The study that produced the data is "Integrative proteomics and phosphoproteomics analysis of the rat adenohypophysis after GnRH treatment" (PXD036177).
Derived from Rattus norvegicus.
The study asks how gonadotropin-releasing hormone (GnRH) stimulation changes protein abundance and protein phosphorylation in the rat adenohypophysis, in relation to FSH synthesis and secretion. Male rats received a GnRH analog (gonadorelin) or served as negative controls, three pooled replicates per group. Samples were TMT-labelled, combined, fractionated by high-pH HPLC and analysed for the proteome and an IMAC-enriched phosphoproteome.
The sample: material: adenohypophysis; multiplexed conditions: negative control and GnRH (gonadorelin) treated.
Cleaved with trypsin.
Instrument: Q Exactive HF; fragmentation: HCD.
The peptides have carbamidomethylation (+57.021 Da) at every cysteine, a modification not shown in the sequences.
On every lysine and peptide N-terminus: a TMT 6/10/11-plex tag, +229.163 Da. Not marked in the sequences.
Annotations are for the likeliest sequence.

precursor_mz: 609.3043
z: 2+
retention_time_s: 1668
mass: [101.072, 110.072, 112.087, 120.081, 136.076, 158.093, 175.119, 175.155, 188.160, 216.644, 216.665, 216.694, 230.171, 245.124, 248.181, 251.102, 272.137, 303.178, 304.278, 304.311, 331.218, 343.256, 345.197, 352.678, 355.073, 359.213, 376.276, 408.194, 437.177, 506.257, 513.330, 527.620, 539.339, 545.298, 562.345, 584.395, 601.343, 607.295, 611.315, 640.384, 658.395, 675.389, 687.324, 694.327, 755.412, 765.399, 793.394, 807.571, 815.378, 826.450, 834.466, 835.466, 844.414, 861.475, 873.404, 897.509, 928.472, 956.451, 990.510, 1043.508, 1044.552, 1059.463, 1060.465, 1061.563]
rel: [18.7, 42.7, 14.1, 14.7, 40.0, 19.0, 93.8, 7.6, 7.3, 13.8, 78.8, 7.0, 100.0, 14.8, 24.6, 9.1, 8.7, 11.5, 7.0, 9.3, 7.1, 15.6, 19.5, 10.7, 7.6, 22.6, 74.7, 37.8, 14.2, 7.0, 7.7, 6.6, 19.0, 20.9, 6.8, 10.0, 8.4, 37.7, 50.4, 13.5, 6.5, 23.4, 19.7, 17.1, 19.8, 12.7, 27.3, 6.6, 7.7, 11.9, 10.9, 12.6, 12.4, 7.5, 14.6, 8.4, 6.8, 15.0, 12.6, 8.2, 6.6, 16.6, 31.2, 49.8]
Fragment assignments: y1 = 175.119, y5 = 611.315, y7 = 873.404, b1 = 345.197, b3 = 607.295, b4 = 694.327, b5 = 793.394, b6 = 956.451, y1-NH3 = 158.093, y2-NH3 = 245.124, y3-NH3 = 408.194, a5 = 765.399, immonium R-NH3 = 112.087, immonium F = 120.081, immonium Y = 136.076, cleaved tag = 230.171
Proposed peptide: DFDSVYSR (99%)
Modified residues: only the fixed ones | Calculated mass: 1216.5927 Da | Precursor mass error: +1.1 ppm | Cleavages seen: 6 of 7 | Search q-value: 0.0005 | Protein: Small G protein signaling modulator 3 (Sgsm3, Q6P6R7) | Neutral mass: 1216.594 Da | Residues whose order the peaks leave open: F2-D3